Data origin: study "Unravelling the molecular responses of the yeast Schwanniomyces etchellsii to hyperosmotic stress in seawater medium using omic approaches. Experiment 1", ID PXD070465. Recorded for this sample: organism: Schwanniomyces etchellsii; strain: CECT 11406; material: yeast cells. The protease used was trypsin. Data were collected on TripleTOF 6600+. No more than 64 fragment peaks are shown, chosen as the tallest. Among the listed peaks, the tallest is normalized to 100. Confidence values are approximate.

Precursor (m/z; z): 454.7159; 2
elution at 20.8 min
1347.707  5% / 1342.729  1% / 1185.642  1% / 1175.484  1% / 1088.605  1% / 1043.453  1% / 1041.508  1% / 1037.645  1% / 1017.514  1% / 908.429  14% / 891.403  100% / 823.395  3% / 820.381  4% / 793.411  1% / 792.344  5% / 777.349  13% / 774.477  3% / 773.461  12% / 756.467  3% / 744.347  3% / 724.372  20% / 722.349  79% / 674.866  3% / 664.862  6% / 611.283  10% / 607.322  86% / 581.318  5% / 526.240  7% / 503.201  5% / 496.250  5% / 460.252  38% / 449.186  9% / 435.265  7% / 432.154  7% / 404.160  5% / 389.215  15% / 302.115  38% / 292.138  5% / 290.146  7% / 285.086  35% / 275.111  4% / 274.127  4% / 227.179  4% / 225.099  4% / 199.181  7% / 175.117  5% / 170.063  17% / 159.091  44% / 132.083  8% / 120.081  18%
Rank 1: WDFAVDR [99%]
PTMs: none
Molecular formula: C42H57N11O12
Calculated mass: 907.4188 Da
Share of listed intensity explained: 52%
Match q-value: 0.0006
Residues whose order the peaks leave open: none
Matched peaks: 175.117 -> y1, 290.146 -> y2, 389.215 -> y3, 460.252 -> y4, 607.322 -> y5, 722.349 -> y6, 302.115 -> b2, 449.186 -> b3, 908.429 -> precursor, 120.081 -> imm(F), 159.091 -> imm(W)